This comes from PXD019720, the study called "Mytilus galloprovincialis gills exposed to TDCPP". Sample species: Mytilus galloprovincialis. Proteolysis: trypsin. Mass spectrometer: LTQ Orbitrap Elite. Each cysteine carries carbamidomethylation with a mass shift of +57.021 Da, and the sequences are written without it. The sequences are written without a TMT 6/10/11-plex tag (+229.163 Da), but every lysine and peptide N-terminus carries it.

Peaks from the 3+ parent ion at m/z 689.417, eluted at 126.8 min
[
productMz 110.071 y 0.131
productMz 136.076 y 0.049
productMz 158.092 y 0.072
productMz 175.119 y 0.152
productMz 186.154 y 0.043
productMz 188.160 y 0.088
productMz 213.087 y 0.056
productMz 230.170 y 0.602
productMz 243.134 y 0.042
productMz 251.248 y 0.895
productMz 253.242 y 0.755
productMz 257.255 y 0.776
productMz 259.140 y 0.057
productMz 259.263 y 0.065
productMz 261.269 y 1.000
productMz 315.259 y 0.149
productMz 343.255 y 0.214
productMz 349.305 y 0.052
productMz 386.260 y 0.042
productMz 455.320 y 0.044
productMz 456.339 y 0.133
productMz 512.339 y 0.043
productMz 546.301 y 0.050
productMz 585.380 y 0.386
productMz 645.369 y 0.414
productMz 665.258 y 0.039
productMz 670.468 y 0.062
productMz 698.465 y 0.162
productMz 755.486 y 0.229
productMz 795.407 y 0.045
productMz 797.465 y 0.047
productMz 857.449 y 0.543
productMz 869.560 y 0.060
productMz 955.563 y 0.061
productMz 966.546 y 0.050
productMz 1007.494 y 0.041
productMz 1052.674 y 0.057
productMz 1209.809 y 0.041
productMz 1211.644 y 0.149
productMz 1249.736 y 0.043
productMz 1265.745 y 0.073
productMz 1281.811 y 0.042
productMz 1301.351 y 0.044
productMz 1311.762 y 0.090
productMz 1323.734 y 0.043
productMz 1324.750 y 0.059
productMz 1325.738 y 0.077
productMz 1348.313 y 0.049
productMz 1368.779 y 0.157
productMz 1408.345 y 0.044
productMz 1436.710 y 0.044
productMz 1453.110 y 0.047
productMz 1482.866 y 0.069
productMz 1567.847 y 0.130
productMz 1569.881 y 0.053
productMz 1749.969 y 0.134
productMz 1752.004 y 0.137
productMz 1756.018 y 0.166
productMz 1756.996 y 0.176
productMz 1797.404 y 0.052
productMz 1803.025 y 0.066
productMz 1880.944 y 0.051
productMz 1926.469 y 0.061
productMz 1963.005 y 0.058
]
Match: LLELGPKPDVAAQTR
Match confidence: 99%
Modified residues: only the fixed ones | Share of listed intensity explained: 36% | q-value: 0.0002
Peak assignments:
[
productMz 110.071 y 0.131 annotation ?
productMz 136.076 y 0.049 annotation ?
productMz 158.092 y 0.072 annotation y1-NH3
productMz 175.119 y 0.152 annotation y1
productMz 186.154 y 0.043 annotation ?
productMz 188.160 y 0.088 annotation ?
productMz 213.087 y 0.056 annotation ?
productMz 230.170 y 0.602 annotation tag ion
productMz 243.134 y 0.042 annotation ?
productMz 251.248 y 0.895 annotation ?
productMz 253.242 y 0.755 annotation ?
productMz 257.255 y 0.776 annotation ?
productMz 259.140 y 0.057 annotation y2-NH3
productMz 259.263 y 0.065 annotation ?
productMz 261.269 y 1.000 annotation ?
productMz 315.259 y 0.149 annotation a1
productMz 343.255 y 0.214 annotation b1
productMz 349.305 y 0.052 annotation ?
productMz 386.260 y 0.042 annotation ?
productMz 455.320 y 0.044 annotation ?
productMz 456.339 y 0.133 annotation b2
productMz 512.339 y 0.043 annotation int(GPK)
productMz 546.301 y 0.050 annotation y5
productMz 585.380 y 0.386 annotation b3
productMz 645.369 y 0.414 annotation y6
productMz 665.258 y 0.039 annotation ?
productMz 670.468 y 0.062 annotation a4
productMz 698.465 y 0.162 annotation b4
productMz 755.486 y 0.229 annotation b5
productMz 795.407 y 0.045 annotation ?
productMz 797.465 y 0.047 annotation ?
productMz 857.449 y 0.543 annotation y8
productMz 869.560 y 0.060 annotation ?
productMz 955.563 y 0.061 annotation ?
productMz 966.546 y 0.050 annotation ?
productMz 1007.494 y 0.041 annotation ?
productMz 1052.674 y 0.057 annotation ?
productMz 1209.809 y 0.041 annotation b7
productMz 1211.644 y 0.149 annotation ?
productMz 1249.736 y 0.043 annotation ?
productMz 1265.745 y 0.073 annotation ?
productMz 1281.811 y 0.042 annotation ?
productMz 1301.351 y 0.044 annotation ?
productMz 1311.762 y 0.090 annotation y10
productMz 1323.734 y 0.043 annotation ?
productMz 1324.750 y 0.059 annotation ?
productMz 1325.738 y 0.077 annotation ?
productMz 1348.313 y 0.049 annotation ?
productMz 1368.779 y 0.157 annotation y11
productMz 1408.345 y 0.044 annotation ?
productMz 1436.710 y 0.044 annotation ?
productMz 1453.110 y 0.047 annotation ?
productMz 1482.866 y 0.069 annotation ?
productMz 1567.847 y 0.130 annotation ?
productMz 1569.881 y 0.053 annotation ?
productMz 1749.969 y 0.134 annotation ?
productMz 1752.004 y 0.137 annotation ?
productMz 1756.018 y 0.166 annotation ?
productMz 1756.996 y 0.176 annotation ?
productMz 1797.404 y 0.052 annotation ?
productMz 1803.025 y 0.066 annotation ?
productMz 1880.944 y 0.051 annotation ?
productMz 1926.469 y 0.061 annotation ?
productMz 1963.005 y 0.058 annotation ?
]